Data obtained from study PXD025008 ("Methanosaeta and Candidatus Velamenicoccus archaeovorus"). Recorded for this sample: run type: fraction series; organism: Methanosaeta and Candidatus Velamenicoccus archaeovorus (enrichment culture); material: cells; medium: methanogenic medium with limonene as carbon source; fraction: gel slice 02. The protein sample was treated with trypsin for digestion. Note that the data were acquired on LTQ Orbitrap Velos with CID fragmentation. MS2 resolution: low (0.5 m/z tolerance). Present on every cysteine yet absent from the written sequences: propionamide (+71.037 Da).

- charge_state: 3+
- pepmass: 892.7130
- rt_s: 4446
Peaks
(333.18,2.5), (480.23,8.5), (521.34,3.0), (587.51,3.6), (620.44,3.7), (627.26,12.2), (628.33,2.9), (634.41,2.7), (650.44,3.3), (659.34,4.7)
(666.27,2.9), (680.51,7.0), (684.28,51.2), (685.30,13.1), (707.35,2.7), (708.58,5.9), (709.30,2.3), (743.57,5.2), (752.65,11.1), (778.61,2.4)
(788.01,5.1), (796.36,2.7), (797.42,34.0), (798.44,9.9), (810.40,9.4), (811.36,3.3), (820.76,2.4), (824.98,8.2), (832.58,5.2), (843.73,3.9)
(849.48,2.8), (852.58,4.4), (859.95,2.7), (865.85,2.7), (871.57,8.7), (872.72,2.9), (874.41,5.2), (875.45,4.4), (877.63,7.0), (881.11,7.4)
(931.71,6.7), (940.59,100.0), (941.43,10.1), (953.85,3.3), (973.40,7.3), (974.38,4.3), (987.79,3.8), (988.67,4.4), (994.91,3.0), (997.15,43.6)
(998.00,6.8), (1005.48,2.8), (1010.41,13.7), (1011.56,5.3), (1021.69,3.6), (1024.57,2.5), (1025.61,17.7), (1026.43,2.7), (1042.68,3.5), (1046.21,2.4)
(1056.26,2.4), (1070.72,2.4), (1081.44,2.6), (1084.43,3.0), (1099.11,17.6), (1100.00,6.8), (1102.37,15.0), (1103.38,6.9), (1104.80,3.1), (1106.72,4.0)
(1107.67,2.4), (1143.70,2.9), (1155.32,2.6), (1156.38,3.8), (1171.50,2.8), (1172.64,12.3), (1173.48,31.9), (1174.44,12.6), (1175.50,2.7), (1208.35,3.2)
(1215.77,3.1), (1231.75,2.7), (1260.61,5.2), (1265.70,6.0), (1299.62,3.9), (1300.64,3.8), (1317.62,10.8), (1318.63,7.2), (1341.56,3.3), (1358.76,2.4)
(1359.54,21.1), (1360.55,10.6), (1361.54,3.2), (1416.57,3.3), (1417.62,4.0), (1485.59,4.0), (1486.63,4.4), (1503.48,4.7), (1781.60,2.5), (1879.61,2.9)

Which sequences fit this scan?
VM[Oxidation]ADDFDYEAWGSYNVIGFM[Oxidation]ADK
How sure: firm

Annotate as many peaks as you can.
mz,ion
333.18,y3
480.23,y4
627.26,y5
628.33,y5 13C
659.34,y12++
666.27,y6-H2O
684.28,y6
685.30,y6 13C
752.65,y13++ or b13++
788.01,y14++
797.42,y7
798.44,y7 13C
810.40,b7
811.36,b7 13C
824.98,b14-H2O++
852.58,y15++
940.59,b16++
973.40,b8
974.38,b8 13C
997.15,b17++
1010.41,y9
1011.56,y9 13C
1025.61,b18++
1084.43,b9-H2O
1099.11,b19++
1102.37,b9
1103.38,b9 13C
1172.64,b20++
1173.48,b10 or y10
1260.61,y11
1265.70,b22++
1299.62,y12-H2O
1317.62,y12
1318.63,y12 13C
1341.56,b11-H2O
1359.54,b11
1360.55,b11 13C
1416.57,b12

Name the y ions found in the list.
y3, y4, y5, y6, y7, y9, y11, y12, y14 and y15.

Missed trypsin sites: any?
No.